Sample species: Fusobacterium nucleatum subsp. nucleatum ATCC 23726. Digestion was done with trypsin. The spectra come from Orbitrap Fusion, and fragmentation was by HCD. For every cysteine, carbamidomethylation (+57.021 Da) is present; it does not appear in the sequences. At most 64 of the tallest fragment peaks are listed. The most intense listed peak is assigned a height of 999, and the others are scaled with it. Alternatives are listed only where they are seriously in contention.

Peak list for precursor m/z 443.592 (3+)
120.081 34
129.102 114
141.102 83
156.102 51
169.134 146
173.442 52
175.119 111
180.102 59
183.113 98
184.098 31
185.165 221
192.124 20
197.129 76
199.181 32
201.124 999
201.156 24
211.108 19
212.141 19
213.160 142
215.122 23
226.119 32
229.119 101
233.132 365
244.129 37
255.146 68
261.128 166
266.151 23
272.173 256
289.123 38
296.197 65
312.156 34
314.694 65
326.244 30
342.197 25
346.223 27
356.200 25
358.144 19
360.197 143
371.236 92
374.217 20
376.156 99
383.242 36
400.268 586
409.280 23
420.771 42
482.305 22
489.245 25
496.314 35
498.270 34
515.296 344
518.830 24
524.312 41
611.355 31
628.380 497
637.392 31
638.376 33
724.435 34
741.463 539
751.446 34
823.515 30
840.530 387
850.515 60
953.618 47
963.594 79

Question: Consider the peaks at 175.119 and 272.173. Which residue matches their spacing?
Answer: The gap equals 97.054 and corresponds to proline (P), which has a residue mass of 97.053.

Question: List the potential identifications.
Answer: DLM[Oxidation]IVILDKPR - 99%

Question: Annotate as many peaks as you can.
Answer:
m/z 201.124: a2+
m/z 400.268: y3+
m/z 741.463: y6+
m/z 628.380: y5+
m/z 840.530: y7+
m/z 233.132: LM[Oxidation]-CO internal
m/z 515.296: y4+
m/z 272.173: y2+
m/z 185.165: IV-CO internal
m/z 261.128: LM[Oxidation] internal
m/z 360.197: M[Oxidation]IV internal
m/z 213.160: IV internal
m/z 175.119: y1+
m/z 229.119: b2+
m/z 376.156: b3+
m/z 371.236: y6++
m/z 255.146: y2-NH3+
m/z 314.694: y5++
m/z 953.618: y8+
m/z 420.771: y7++
m/z 524.312: b5-CH4SO+
m/z 244.129: DK internal
m/z 383.242: y3-NH3+
m/z 312.156: b3-CH4SO+
m/z 724.435: y6-NH3+
m/z 498.270: y4-NH3+
m/z 611.355: y5-NH3+
m/z 637.392: b6-CH4SO+
m/z 326.244: IVI internal
m/z 192.124: y3-NH3++
m/z 358.144: b3-H2O+
m/z 211.108: b2-H2O+